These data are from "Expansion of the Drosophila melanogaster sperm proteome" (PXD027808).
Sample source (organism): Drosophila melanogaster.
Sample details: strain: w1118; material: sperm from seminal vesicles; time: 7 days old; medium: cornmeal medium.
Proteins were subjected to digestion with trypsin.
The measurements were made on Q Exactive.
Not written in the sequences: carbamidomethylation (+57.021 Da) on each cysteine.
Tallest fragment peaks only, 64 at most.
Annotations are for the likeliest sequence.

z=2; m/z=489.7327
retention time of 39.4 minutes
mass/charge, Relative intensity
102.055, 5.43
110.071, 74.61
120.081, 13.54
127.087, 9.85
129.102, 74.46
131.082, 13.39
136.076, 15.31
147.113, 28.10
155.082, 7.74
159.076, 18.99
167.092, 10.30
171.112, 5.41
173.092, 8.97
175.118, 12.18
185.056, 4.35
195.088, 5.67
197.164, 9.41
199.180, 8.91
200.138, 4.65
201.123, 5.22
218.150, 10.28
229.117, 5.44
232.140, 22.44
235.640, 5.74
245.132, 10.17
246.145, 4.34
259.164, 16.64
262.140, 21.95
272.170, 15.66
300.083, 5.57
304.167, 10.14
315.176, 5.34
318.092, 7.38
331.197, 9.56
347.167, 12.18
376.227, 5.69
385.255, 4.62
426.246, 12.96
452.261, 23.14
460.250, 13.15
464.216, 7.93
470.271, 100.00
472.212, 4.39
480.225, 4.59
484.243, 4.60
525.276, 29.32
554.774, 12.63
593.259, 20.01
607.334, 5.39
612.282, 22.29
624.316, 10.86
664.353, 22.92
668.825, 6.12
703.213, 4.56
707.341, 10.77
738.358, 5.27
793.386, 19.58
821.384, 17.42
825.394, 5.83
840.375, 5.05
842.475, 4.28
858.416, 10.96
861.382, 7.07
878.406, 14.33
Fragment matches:
147.113 y1
218.150 y2
464.216 y4
593.259 y5
159.076 b2
129.102 y1-18
200.138 y2-18
201.123 y2-17
131.082 a2
102.055 immonium E
Peptide: TGNLEDMAK (prob. 0.90)
Modified residues: none
Error: +2.1 ppm
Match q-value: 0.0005
Measured neutral mass: 977.451 Da
Order taken from the database: T1-G2, N3-L4, D6-M7
Further peaks fit a co-eluting peptide: KIDSDLEGHPTPR (3+), giving y1 175.118, y2 272.170, y4 470.271, y5 607.334, y6 664.353, b8 858.416